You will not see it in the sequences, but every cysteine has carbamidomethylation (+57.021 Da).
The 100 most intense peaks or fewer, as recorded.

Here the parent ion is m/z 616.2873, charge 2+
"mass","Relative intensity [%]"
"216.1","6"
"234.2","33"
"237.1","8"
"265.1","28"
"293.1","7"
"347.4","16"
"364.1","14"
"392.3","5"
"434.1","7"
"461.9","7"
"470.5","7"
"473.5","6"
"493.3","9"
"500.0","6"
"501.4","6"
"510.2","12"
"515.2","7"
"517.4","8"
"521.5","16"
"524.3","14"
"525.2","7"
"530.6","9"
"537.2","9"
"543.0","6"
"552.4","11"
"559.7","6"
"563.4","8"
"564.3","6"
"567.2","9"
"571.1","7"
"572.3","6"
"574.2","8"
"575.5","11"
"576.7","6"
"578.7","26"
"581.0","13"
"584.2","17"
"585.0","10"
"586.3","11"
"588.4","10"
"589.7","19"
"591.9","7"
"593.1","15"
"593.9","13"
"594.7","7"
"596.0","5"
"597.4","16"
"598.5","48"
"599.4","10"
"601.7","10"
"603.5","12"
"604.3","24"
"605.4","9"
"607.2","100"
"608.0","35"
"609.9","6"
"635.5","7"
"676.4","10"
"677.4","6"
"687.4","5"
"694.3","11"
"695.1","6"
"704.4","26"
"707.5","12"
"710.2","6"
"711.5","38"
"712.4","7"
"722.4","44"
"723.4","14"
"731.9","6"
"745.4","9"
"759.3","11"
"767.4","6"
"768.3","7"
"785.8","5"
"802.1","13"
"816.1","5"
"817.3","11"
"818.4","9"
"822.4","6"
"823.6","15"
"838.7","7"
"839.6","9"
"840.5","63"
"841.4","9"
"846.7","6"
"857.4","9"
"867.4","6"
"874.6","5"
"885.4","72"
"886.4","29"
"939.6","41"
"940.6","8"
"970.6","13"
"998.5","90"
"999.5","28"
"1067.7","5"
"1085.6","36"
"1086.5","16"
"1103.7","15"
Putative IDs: no reliable match
Precursor neutral mass: 1230.560 Da

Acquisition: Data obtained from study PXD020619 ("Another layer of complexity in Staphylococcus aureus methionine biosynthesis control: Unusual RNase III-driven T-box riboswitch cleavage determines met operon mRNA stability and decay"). The sample was obtained from Staphylococcus aureus subsp. aureus str. Newman. Conditions of this sample: strain: Newman; material: cells; medium: chemically defined medium without methionine; treatment: methionine addition after methionine deprivation; dose: 10 mM methionine; time: 60 min after methionine addition; method: Orbitrap Elite, label-free. Protease used: trypsin. Tandem mass spectra were obtained by CID. Low-resolution MS/MS; allow 0.5 m/z on fragment masses.